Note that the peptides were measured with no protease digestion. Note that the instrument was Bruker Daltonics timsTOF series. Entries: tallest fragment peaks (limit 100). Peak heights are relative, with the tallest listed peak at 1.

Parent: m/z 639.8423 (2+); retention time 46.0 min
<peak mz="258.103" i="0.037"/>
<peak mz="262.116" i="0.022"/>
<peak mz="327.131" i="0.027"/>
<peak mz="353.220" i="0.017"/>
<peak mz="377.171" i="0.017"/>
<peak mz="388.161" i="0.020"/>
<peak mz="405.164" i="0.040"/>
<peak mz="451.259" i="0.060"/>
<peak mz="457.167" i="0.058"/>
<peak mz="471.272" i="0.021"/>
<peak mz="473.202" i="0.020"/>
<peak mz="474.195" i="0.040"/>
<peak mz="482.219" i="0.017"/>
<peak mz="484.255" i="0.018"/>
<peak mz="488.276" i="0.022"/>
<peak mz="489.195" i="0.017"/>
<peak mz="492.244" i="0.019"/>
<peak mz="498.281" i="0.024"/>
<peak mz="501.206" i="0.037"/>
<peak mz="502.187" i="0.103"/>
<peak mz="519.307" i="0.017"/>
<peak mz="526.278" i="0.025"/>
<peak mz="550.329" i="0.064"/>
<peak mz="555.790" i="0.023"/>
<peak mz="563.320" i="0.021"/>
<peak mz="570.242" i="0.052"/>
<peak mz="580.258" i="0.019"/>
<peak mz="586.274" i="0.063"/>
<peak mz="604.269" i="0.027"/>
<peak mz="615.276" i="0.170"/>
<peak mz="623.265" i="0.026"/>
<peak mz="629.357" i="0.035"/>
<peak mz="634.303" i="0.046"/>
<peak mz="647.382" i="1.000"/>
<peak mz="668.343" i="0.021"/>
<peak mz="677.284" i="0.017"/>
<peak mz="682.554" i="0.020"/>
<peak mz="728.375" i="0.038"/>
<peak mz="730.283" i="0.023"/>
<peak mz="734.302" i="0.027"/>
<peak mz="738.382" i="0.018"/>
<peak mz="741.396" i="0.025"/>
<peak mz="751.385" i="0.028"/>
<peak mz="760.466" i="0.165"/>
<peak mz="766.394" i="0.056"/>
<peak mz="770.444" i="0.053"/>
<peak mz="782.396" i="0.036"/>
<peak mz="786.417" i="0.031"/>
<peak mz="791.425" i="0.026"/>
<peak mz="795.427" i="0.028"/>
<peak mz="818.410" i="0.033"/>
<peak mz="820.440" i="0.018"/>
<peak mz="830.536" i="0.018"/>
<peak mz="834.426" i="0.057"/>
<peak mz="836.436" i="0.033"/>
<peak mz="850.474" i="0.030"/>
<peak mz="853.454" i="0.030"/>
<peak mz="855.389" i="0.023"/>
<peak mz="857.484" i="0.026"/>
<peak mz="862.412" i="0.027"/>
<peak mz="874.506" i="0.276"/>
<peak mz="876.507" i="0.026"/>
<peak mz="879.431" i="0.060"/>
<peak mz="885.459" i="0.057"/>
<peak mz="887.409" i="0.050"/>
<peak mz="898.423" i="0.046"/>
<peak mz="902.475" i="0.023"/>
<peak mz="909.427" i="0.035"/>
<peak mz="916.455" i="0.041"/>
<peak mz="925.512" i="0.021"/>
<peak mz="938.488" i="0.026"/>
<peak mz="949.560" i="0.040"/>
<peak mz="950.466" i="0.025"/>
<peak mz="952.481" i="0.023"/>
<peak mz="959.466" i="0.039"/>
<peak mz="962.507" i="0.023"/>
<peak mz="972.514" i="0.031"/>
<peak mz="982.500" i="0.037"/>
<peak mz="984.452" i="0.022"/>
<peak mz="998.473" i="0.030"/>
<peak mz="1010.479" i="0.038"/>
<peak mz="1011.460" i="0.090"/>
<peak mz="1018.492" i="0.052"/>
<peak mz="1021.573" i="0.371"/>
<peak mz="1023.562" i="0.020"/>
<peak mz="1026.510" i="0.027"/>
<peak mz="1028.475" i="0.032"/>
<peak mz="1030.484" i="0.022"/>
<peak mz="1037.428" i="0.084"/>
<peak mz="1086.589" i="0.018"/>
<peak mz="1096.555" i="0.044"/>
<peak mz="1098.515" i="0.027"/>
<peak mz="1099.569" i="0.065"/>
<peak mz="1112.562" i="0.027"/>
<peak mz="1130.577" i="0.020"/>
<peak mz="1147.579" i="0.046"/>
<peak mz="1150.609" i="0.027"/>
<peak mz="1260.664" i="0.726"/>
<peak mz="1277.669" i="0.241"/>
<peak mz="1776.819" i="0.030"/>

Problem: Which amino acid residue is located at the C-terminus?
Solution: Leucine or isoleucine, symbol L/I.

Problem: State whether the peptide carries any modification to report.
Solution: The answer is no.

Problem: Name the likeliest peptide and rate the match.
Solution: QEFNLPVRYL
How sure: secure
Other contenders: none found

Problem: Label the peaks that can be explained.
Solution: 451.26: y3; 550.33: y4; 647.38: y5; 760.47: y6; 874.51: y7; 1021.57: y8; 1150.61: y9; 258.10: b2; 1147.58: b9; 857.48: y7-NH3; 501.21: b4-H2O; 502.19: b4-NH3; 615.28: b5-NH3; 484.26: b8-NH3^2+; 262.12: int. FN; 353.22: int. PVR

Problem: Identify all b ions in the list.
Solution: b2 and b9.

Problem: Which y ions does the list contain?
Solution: y3, y4, y5, y6, y7, y8 and y9.